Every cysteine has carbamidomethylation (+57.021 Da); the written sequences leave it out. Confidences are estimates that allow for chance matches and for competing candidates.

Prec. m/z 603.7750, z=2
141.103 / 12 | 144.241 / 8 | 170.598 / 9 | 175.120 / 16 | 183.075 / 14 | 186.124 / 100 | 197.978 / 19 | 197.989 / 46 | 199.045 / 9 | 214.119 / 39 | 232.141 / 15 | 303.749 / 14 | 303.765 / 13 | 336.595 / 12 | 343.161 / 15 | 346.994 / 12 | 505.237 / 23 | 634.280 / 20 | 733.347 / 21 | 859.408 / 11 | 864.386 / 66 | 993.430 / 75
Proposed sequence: NVEMVEGSEGR, probability 99%
Modified residues: none; Chemical formula: C47H79N15O20S; Calculated monoisotopic mass: 1205.5347 Da; Explained intensity: 68%; Backbone bonds with an ion: 7 of 10; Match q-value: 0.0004; Protein's organism: Equus caballus; Precursor neutral mass: 1205.535 Da; Order taken from the database: N1-V2, G7-E9
Assigned peaks:
175.120 y1
186.124 a2
214.119 b2
232.141 y2
343.161 b3
505.237 y5
634.280 y6
733.347 y7
864.386 y8
993.430 y9

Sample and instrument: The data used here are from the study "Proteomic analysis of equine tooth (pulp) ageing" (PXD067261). The material is from Equus caballus. The sample: material: dental pulp of cheek tooth; extract: guanidine hydrochloride extract. Enzyme used for proteolysis: trypsin. Instrument of acquisition: Q Exactive HF.